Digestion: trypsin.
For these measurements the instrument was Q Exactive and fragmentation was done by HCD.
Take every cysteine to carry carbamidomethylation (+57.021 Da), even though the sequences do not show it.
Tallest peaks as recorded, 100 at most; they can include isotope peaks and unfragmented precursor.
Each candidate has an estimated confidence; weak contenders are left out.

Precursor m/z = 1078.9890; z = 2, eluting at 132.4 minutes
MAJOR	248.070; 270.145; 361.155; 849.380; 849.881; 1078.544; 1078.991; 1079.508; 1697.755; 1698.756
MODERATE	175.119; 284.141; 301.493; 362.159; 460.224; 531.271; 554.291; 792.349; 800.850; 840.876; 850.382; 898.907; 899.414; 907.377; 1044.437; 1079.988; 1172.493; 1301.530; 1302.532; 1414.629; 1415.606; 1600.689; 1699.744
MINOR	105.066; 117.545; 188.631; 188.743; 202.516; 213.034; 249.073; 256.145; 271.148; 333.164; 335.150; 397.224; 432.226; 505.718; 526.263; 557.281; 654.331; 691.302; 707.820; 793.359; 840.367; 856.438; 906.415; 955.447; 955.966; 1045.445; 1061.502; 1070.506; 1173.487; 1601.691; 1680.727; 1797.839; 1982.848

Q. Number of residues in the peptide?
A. 17 amino acid residues.

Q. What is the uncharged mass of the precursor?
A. The expression (m/z − 1.00728) × 2 evaluates to 2155.963 Da.

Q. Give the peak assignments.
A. 175.119 (y1 +R), 335.150 (y2 +C), 531.271 (y4 +PV), 691.302 (y5 +C), 792.349 (y6 +T), 907.377 (y7 +D), 1044.437 (y8 +H), 1172.493 (y9 +Q), 1301.530 (y10 +E), 1414.629 (y11 +L), 707.820 (y11++), 1600.689 (y12 +W), 800.850 (y12++), 1697.755 (y13 +P), 849.380 (y13++), 898.907 (y14++ +V), 955.447 (y15++ +I), 248.070 (b2 +SC), 361.155 (b3 +I), 460.224 (b4 +V), 557.281 (b5 +P), 856.438 (b7 +WL), 1982.848 (b16), 1680.727 (y13-NH3), 840.367 (y13-H2O++), 432.226 (a4), 1078.991 (parent++), 256.145 (internal-PW-CO), 284.141 (internal-PW), 397.224 (internal-PWL), 526.263 (internal-PWLE), 249.073 (b2 isotope), 362.159 (b3 isotope), 849.881 (y13++ isotope), 850.382 (y13++ 2nd isotope), 899.414 (y14++ isotope), 1045.445 (y8 isotope), 1173.487 (y9 isotope), 1302.532 (y10 isotope), 1601.691 (y12 isotope), 1698.756 (y13 isotope)

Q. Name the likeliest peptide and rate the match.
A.
#1 SCIVPWLEQHDTCPVCR, 0.99